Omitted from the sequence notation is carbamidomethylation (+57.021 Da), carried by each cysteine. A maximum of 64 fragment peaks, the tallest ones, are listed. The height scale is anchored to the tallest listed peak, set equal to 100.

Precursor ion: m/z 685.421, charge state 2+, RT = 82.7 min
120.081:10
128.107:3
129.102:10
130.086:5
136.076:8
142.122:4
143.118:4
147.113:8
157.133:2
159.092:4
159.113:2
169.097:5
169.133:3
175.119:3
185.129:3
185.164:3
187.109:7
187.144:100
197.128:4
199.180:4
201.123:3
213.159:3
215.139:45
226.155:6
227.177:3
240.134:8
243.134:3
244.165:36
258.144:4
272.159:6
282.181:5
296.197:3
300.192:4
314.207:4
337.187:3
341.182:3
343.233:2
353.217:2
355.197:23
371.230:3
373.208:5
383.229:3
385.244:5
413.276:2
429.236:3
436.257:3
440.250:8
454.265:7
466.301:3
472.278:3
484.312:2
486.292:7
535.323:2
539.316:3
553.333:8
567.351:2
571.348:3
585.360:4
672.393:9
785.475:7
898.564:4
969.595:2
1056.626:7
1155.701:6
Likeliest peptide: TIVSALLSVLEPK - 0.99
Monoisotopic mass: 1368.8228 Da; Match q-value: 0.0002; Protein: UPF0340 protein TDE_1278 (TDE_1278, Q73N77); Residues: 57-69; Protein's organism: Treponema denticola
Annotation:
- 147.113: y1 +K
- 244.165: y2 +P
- 373.208: y3 +E
- 486.292: y4 +L
- 672.393: y6 +SV
- 898.564: y8 +LL
- 969.595: y9 +A
- 1056.626: y10 +S
- 1155.701: y11 +V
- 215.139: b2 +TI
- 314.207: b3 +V
- 472.278: b5 +SA
- 585.360: b6 +L
- 785.475: b8 +LS
- 129.102: y1-H2O
- 130.086: y1-NH3
- 226.155: y2-H2O
- 355.197: y3-H2O
- 197.128: b2-H2O
- 296.197: b3-H2O
- 383.229: b4-H2O
- 454.265: b5-H2O
- 567.351: b6-H2O
- 187.144: a2
- 157.133: AL-CO internal
- 159.113: VS-CO internal
- 169.097: VS-H2O internal
- 185.129: AL internal
- 185.164: IV-CO internal
- 187.109: VS internal
- 199.180: LL-CO internal
- 201.123: LS internal
- 213.159: IV internal
- 227.177: LL internal
- 240.134: VSA-H2O internal
- 243.134: LE internal
- 258.144: VSA internal
- 272.159: SAL internal
- 282.181: IVS-H2O internal
- 300.192: IVS internal
- 371.230: IVSA internal
- 385.244: SALL internal
- 413.276: LLSV internal
- 429.236: SVLE internal

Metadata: Sample from Treponema denticola ATCC 35405. Conditions of this sample: strain: ATCC 35405. Protein digestion was performed with trypsin. Tandem mass spectra were obtained on Q Exactive.